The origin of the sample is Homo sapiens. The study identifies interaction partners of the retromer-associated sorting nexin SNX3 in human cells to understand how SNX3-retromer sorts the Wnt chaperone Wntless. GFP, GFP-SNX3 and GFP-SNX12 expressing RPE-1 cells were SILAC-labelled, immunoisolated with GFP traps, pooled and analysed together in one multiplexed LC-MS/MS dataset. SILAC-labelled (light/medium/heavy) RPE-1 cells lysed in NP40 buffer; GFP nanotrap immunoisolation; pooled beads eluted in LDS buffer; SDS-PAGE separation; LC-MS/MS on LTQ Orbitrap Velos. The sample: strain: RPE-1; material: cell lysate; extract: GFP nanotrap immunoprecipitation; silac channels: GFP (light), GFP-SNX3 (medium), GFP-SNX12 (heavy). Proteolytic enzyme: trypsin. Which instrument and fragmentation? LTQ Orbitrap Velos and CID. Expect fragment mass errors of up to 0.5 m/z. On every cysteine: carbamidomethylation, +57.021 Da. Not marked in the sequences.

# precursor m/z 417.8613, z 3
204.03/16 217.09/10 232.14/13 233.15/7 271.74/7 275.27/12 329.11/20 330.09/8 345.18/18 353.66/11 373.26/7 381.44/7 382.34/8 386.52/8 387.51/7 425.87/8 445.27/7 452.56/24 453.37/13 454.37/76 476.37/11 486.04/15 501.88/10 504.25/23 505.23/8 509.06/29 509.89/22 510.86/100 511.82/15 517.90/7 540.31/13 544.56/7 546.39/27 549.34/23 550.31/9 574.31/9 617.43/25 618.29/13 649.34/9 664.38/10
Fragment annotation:
549.34	y4
275.27	y4 2+
664.38	y5
425.87	y6 2+
454.37	y7 2+
510.86	y8 2+
546.39	y9 2+
232.14	b2
345.18	b3
445.27	y7-H2O 2+
204.03	a2
550.31	y4 13C
ID: CALGWDHQEK[Label:13C(6)15N(2)], probability 0.99
Elemental formula: C47[13C]6H78N14[15N]2O17S
Precursor mass error: +2.2 ppm
Intensity explained: 47%
Cleavages seen: 6 of 9
Protein match: Src substrate cortactin (CTTN, Q14247)
Location: 246-255
Order taken from the database: H7-K10